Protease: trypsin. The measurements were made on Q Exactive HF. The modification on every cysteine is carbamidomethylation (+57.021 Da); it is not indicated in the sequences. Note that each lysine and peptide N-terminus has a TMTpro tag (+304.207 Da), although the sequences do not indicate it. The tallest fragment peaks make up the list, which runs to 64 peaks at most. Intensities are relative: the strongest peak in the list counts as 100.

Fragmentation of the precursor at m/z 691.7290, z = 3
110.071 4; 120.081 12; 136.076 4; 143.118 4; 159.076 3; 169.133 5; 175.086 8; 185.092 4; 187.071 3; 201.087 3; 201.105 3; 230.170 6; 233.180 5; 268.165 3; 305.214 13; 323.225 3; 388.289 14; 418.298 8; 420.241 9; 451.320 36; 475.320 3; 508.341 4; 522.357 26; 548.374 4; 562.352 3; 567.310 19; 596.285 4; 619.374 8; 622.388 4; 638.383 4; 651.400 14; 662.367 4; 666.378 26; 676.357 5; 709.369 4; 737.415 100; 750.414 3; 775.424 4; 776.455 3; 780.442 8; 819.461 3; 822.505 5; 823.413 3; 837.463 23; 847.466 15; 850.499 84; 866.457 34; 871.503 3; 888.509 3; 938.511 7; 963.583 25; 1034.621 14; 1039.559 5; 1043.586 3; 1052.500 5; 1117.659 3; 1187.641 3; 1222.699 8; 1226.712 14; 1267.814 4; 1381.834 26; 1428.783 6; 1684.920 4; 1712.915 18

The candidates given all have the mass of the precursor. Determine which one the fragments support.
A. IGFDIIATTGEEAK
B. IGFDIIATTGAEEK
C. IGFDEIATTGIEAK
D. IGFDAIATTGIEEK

IGFDIIATTGEEAK, choice A.

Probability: 0.99
Assignments: {"737.42": "b4", "850.50": "b5", "451.32": "y1", "522.36": "y2", "963.58": "b6", "837.46": "y5", "1034.62": "b7", "651.40": "y3", "305.21": "cleaved tag", "120.08": "imm(F)", "780.44": "y4", "418.30": "b1", "938.51": "y6", "822.51": "a5", "1039.56": "y7", "622.39": "b3", "159.08": "int TG", "201.09": "int EA", "187.07": "int GE", "475.32": "b2", "1117.66": "b8-H2O"}